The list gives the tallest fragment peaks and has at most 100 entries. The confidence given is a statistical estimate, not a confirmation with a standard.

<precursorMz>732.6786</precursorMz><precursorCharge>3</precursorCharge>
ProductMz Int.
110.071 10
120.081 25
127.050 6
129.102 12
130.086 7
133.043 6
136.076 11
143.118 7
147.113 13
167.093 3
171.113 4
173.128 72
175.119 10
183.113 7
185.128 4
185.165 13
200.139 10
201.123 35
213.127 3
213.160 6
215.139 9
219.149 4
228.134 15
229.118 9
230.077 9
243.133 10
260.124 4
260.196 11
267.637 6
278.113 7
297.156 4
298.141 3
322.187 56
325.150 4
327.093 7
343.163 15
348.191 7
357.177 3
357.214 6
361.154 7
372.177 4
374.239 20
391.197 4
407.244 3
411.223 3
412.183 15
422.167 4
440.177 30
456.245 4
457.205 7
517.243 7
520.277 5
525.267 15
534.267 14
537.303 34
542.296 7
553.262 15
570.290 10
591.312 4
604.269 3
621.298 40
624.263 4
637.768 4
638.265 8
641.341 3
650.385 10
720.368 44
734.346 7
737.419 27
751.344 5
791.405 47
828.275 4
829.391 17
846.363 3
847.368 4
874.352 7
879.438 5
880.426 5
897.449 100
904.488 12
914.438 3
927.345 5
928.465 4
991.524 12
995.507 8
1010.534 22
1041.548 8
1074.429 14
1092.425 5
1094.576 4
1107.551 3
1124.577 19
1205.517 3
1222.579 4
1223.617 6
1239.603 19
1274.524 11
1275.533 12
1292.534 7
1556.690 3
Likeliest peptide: TVFVGHTGDC[Carbamidomethyl]MSLAVSPDFR (firm, 99%)
Modifications: carbamidomethylation on C10
Molecular formula: C95H146N26O30S2
Monoisotopic mass: 2195.0140 Da
Explained intensity: 38%
Backbone bonds with an ion: 12 of 19
From protein: G protein subunit beta 3 (GNB3, A0AAA9ST18)
Protein positions: 205-224
Neutral mass: 2195.014 Da
Order not shown by the fragments: T1-V2, V4-H6, T7-D9, C10-M11, P17-D18
Fragment assignments: immonium H at 110.071; immonium F at 120.081; immonium C(cam) at 133.043; a2 at 173.128; y1 at 175.119; b2-H2O at 183.113; b2 at 201.123; y4^2+ at 267.637; y2 at 322.187; b3 at 348.191; y4-NH3 at 517.243; y4 at 534.267; y5-NH3 at 604.269; y5 at 621.298; b12-H2O^2+ at 637.768; b6 at 641.341; y6 at 720.368; y7 at 791.405; y8 at 904.488; b9 at 914.438; y9 at 991.524; b11 at 1205.517; b12-H2O at 1274.524; b12-H2O M+1 at 1275.533; b12 at 1292.534

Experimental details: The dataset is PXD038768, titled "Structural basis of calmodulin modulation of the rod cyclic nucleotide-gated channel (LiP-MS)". Source species: Bos taurus. Limited proteolysis coupled to mass spectrometry (LiP-MS) was used to map structural changes in the rod cyclic nucleotide-gated channel when it binds calmodulin, directly in native bovine rod outer segment membranes. Membrane suspensions were incubated with increasing amounts of calmodulin (0-3 ug) and briefly digested with proteinase K (LiP), or mock-treated with water as trypsin-only controls, in quadruplicates. Experimental condition: material: rod outer segment membranes. Proteolytic enzyme: trypsin. Measured on Orbitrap Exploris 480 (HCD).